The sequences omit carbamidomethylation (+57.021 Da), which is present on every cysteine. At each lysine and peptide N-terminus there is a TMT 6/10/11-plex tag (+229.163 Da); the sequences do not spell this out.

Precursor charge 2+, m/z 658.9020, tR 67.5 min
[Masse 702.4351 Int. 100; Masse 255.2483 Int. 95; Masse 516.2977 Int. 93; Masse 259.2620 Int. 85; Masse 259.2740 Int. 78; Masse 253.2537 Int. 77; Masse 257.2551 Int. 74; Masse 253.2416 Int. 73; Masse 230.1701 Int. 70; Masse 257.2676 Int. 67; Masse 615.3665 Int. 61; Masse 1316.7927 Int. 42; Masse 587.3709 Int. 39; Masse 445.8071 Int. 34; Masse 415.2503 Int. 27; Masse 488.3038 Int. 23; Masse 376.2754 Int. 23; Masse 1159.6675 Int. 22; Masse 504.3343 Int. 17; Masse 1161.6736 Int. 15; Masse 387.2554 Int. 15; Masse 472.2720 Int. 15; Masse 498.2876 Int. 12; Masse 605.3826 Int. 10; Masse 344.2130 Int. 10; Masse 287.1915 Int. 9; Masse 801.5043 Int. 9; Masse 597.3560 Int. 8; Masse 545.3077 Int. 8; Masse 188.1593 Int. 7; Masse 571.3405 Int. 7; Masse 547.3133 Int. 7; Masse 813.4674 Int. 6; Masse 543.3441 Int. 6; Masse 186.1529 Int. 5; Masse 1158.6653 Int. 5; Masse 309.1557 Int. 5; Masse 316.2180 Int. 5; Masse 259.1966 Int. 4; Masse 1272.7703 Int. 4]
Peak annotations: 376.2754 y1 +K, 504.3343 y2 +Q, 605.3826 y3 +T, 702.4351 y4 +P, 801.5043 y5 +V, 287.1915 b1 +G, 344.2130 b2 +G, 415.2503 b3 +A, 516.2977 b4 +T, 615.3665 b5 +V, 813.4674 b7 +PT, 587.3709 y3-18, 498.2876 b4-18, 597.3560 b5-18, 259.1966 a1, 316.2180 a2, 387.2554 a3, 488.3038 a4, 1316.7927 parent, 230.1701 cleaved tag
Assignment: GGATVPTQK
Match confidence: confident, 99%
Mods: only the fixed ones; Calculated mass: 1315.7865 Da; Explained intensity: 46%; Bonds covered: 8 of 8; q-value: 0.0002; Protein match: Peptidase M16 C-terminal domain-containing protein (MGAL_10B032439, A0A8B6GFW3); Location: 71-79; Organism: Mytilus galloprovincialis; Order taken from the database: none

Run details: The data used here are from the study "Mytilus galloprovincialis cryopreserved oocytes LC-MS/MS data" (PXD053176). Sample from Mytilus galloprovincialis. Conditions of this sample: material: oocytes; multiplexed conditions: seawater control, DMSO 1.5 M, ethylene glycol 1.5 M, each cryoprotectant with flash freezing or monitored slow freezing; fraction: 5. The proteins had been digested by trypsin. Instrument: LTQ Orbitrap Elite.